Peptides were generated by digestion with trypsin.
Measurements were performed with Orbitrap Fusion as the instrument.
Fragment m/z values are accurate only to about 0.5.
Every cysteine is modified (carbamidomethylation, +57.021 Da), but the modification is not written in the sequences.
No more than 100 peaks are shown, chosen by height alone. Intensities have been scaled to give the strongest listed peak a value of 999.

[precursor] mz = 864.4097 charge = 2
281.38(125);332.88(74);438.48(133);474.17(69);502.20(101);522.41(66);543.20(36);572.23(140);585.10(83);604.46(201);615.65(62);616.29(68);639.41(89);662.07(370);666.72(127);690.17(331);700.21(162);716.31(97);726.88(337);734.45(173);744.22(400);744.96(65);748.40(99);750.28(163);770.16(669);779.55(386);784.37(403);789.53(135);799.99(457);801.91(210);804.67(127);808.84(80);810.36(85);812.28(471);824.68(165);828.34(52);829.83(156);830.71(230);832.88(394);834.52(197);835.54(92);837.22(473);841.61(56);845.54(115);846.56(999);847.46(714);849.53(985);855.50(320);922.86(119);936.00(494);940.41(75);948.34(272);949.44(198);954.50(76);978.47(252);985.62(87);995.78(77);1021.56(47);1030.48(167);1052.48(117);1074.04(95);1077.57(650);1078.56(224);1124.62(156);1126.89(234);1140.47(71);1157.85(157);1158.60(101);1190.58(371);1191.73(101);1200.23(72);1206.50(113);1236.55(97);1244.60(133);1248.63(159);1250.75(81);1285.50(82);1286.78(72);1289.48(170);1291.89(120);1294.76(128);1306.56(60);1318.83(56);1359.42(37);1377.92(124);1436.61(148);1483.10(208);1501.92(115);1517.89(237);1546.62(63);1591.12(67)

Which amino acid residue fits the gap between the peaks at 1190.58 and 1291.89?
The step is 101.31; threonine (T) has residue mass 101.05 and matches it.

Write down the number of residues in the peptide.
Residues: 16.

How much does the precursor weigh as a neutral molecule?
The expression (m/z − 1.00728) × 2 evaluates to 1726.805 Da.

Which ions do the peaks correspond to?
604.46 y6, 847.46 y8, 948.34 y9, 1077.57 y10, 1190.58 y11, 1291.89 y12, 1124.62 b10, 716.31 y7-NH3, 978.47 b9-NH3, 1306.56 b12-H2O, 855.50 prec-H2O(2+), 949.44 y9 13C, 1078.56 y10 13C, 1191.73 y11 13C

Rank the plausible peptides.
TSM(ox)TTLETNESLASAR (confident)